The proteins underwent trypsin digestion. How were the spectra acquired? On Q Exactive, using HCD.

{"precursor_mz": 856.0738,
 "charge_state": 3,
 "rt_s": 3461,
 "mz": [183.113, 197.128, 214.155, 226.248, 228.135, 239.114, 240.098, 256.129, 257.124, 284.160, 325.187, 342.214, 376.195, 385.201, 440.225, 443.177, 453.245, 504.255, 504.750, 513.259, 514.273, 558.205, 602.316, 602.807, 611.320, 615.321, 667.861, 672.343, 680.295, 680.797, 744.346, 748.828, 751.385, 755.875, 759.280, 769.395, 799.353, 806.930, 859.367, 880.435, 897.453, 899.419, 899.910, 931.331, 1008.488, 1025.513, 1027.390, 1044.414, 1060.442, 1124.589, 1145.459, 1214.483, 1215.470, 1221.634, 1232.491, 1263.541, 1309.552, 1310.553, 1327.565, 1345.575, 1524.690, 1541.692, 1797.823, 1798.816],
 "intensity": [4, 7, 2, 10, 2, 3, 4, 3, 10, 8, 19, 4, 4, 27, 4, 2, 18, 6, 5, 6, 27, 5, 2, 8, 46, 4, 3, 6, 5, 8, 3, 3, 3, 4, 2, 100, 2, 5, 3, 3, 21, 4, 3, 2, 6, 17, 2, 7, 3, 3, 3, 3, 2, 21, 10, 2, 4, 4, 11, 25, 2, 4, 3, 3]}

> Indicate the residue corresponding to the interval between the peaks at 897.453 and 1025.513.
Gap: 128.060 | Match: glutamine (Q) | Residue mass: 128.059

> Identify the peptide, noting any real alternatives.
VTTPSEEDSNN[Deamidated]GLPVQQPGTPNQR
Confidence: probable
Alternatives: VTTPSEEDSN[Deamidated]NGLPVQQPGTPNQR (unlikely)
Too few site-determining ions to place the modification firmly.

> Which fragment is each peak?
183.113 (b2-18), 197.128 (internal PV), 228.135 (internal VQ), 256.129 (internal PGT), 257.124 (internal QQ), 284.160 (b3-18), 325.187 (internal PVQ), 376.195 (y7-18^2), 385.201 (y7^2), 440.225 (y8-18^2), 443.177 (internal PSEE), 453.245 (internal PVQQ), 504.255 (y9-18^2), 504.750 (y9-17^2), 513.259 (y9^2), 514.273 (y4), 558.205 (internal PSEED), 602.316 (y11-18^2), 602.807 (y11-17^2), 611.320 (y11^2), 615.321 (y5), 667.861 (y12^2), 672.343 (y6), 744.346 (b7), 751.385 (y7-18), 769.395 (y7), 859.367 (b8), 880.435 (y8-17), 897.453 (y8), 1008.488 (y9-17), 1025.513 (y9), 1060.442 (b10), 1124.589 (y10), 1214.483 (b12-18), 1215.470 (b12-17), 1221.634 (y11), 1232.491 (b12), 1327.565 (b13-18), 1345.575 (b13), 1541.692 (b15), 1797.823 (b17), 1798.816 (b17 M+1)

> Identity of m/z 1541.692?
The annotation at m/z 1541.692 is b15, which stands for the first 15 residues (VTTPSEEDSNNGLPV), charge 1+.